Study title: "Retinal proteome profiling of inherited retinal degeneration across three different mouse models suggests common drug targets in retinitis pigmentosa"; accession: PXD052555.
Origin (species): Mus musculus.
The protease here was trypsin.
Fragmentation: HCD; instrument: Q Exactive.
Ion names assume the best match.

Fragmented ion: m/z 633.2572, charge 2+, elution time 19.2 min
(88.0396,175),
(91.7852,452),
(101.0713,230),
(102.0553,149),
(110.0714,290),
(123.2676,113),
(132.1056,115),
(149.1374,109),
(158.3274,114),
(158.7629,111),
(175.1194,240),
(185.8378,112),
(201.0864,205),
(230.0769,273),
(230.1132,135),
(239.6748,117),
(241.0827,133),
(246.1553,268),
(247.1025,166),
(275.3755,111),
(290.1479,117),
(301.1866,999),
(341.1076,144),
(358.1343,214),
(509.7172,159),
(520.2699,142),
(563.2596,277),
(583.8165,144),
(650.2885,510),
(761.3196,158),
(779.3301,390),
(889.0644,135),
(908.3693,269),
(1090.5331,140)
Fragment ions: 88.04: a1, 101.07: Q immonium, 102.06: E immonium, 175.12: y1, 201.09: int EA, 230.08: b2, 246.16: y2, 341.11: b3-NH3, 358.13: b3, 509.72: y9-H2O++, 563.26: y5, 650.29: y6, 761.32: y7-H2O, 779.33: y7, 908.37: y8
ID: DNQEESGMEAR - 99%
Modifications: none | Calculated monoisotopic mass: 1264.4990 Da | Cleavages seen: 7 of 10 | Protein's organism: Mus musculus | Neutral mass: 1264.500 Da | Order not fixed by the main ion series: D1-N2, G7-E9